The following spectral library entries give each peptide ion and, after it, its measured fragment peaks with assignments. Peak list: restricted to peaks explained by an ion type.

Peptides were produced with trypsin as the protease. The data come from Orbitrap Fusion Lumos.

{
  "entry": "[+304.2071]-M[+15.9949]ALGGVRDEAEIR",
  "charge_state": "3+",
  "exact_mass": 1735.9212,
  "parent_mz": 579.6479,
  "peaks": [[175.119,7,"y1"],[271.176,2,"y2-NH3"],[288.203,30,"y2"],[305.214,1,"tag ion"],[436.220,1,"y7-NH3++"],[452.250,2,"b1"],[459.289,2,"b2-CH4SO"],[488.284,3,"y4"],[558.315,100,"precursor-CH4SO+++"],[617.325,6,"y5"],[725.370,6,"b11++"],[732.350,5,"y6"],[871.429,2,"y7-NH3"],[970.494,2,"y8-NH3"],[1084.536,5,"y10-NH3"],[1268.657,1,"y12-NH3"]]
}
Confidence: 99%

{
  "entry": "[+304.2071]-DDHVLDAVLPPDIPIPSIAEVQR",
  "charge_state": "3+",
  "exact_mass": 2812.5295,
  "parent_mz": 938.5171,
  "peaks": [[110.071,2,"imm H"],[183.149,2,"LP-CO internal"],[211.144,3,"LP internal"],[213.087,5,"PD internal"],[310.138,22,"PPD internal"],[326.170,4,"PDI internal"],[336.667,28,"b3++"],[386.201,25,"b4++"],[395.227,14,"PIPS internal"],[402.244,2,"y3"],[420.240,3,"b1"],[423.222,17,"LPPD internal"],[433.735,2,"b5-H2O++"],[442.743,12,"b5++"],[450.250,2,"y8++"],[491.252,2,"b6-H2O++"],[500.256,100,"b6++"],[535.269,10,"b2"],[535.774,90,"b7++"],[585.309,13,"b8++"],[611.858,2,"y11++"],[633.358,5,"PPDIPI internal"],[641.855,2,"b9++"],[654.317,1,"b3-H2O"],[672.326,19,"b3"],[717.902,2,"y13++"],[743.398,3,"a4"],[766.425,38,"y14++"],[771.393,12,"b4"],[802.441,2,"y7"],[882.468,2,"y8-NH3"],[884.480,6,"b5"],[899.490,21,"y8"],[999.505,9,"b6"],[1012.579,3,"y9"],[1070.543,12,"b7"],[1109.627,39,"y10"],[1141.620,2,"a8"],[1169.607,17,"b8"],[1222.707,14,"y11"],[1282.695,11,"b9"],[1337.739,8,"y12"],[1434.790,13,"y13"],[1514.832,2,"y14-NH3"],[1531.842,36,"y14"],[1644.933,3,"y15"]]
}
Confidence: 99%

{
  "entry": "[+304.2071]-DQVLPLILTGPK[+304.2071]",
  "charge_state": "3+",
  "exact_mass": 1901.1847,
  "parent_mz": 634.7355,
  "peaks": [[183.149,11,"LP-CO internal"],[211.144,21,"LP internal"],[274.690,18,"y2++"],[303.201,3,"y3++"],[305.214,3,"tag ion"],[324.227,13,"LPL internal"],[420.242,7,"b1"],[437.313,2,"LPLI internal"],[451.320,33,"y1"],[520.303,1,"a2"],[548.300,24,"b2"],[548.372,52,"y2"],[605.394,49,"y3"],[619.371,7,"a3"],[647.368,71,"b3"],[688.431,2,"y4-H2O"],[706.442,26,"y4"],[732.458,5,"a4"],[760.452,100,"b4"],[801.517,2,"y5-H2O"],[819.526,8,"y5"],[857.504,4,"b5"],[932.610,3,"y6"],[942.595,3,"a6"],[970.588,31,"b6"],[1083.676,5,"b7"]]
}
Confidence: 99%

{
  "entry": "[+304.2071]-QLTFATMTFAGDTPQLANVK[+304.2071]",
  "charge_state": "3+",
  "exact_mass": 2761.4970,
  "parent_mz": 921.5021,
  "peaks": [[120.081,17,"imm F"],[305.215,17,"tag ion"],[327.167,6,"TPQ internal"],[339.203,18,"PQL internal"],[451.319,100,"y1"],[537.335,10,"y7++"],[546.357,18,"b2"],[550.388,19,"y2"],[647.407,30,"b3"],[664.428,45,"y3"],[735.468,45,"y4"],[794.475,19,"b4"],[848.552,20,"y5"],[865.509,39,"b5"],[948.541,15,"b6-H2O"],[966.557,31,"b6"],[976.607,8,"y6"],[1073.668,34,"y7"],[1079.584,10,"b7-H2O"],[1180.633,14,"b8-H2O"],[1198.650,12,"b8"],[1199.643,13,"b8 M+1"],[1328.687,7,"b9-NH3"]]
}
Confidence: 99%